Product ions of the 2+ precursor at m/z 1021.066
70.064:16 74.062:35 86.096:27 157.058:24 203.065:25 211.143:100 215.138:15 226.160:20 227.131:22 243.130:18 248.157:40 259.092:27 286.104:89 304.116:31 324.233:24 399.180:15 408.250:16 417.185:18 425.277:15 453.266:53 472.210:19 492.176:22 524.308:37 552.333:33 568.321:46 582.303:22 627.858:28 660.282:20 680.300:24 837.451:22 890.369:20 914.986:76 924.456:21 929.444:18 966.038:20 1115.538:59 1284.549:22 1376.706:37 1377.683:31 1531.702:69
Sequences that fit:
  IVPIIEPEILSPGDHGINK | 90%
Mods: none
Formula: C93H153N23O28
From protein: Fructose-bisphosphate aldolase (LOC725455, A0A7M7MTN4)
Position in protein: 200-218
Organism: Apis mellifera
Residues whose order the peaks leave open: I1-V2, P3-E6, P7-L10, P12-D14, H15-K19
Annotated peaks:
914.986	y17^2
568.321	y5
1376.706	y13
86.096	imm. L/I
837.451	y8
924.456	y9
70.064	imm. P

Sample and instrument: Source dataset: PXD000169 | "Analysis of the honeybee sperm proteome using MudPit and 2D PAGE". The sample comes from Apis mellifera. Sample details: material: sperm; time: adult male, 2-3 weeks after emergence; method: MudPIT, strong cation exchange then C18, Agilent QTOF. The digest was prepared with trypsin.